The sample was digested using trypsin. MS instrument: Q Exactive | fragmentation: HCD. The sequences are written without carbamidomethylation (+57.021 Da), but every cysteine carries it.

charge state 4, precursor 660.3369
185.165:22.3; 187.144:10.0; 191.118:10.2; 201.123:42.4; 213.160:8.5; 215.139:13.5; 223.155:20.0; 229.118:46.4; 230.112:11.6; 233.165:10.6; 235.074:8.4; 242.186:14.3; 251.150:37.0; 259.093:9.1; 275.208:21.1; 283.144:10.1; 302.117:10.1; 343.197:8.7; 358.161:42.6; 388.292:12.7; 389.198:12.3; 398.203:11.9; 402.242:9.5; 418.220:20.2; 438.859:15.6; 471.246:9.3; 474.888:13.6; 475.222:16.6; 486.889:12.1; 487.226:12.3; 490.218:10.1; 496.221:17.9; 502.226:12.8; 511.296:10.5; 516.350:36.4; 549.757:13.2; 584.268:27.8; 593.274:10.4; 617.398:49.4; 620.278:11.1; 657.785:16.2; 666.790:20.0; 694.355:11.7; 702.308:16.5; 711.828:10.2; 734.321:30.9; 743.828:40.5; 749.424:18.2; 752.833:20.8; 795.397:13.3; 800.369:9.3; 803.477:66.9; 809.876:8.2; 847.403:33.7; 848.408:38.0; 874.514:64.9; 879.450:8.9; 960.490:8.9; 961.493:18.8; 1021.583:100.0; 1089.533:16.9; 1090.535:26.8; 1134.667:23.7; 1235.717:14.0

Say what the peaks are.
275.208  y2
388.292  y3
516.350  y5
617.398  y6
803.477  y7
402.242  y7^2
874.514  y8
1021.583  y9
511.296  y9^2
1134.667  y10
1235.717  y11
251.150  b2
694.355  b6
795.397  b7
398.203  b7^2
549.757  b10^2
593.274  b11^2
666.790  b12^2
702.308  b13^2
752.833  b14^2
502.226  b14^3
389.198  b7-18^2
584.268  b11-18^2
657.785  b12-18^2
743.828  b14-18^2
800.369  b15-18^2
223.155  a2
187.144  int. TI-28
215.139  int. TI
230.112  int. TGA
235.074  int. SM(+15.99)
242.186  int. LK
259.093  int. EE
343.197  int. TGAL

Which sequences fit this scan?
1. HLKGEETSTN(+0.98)SM(+15.99)ATIFAWTGALKK (very likely, 95%)

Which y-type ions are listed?
y2, y3, y5, y6, y7, y8, y9, y10 and y11.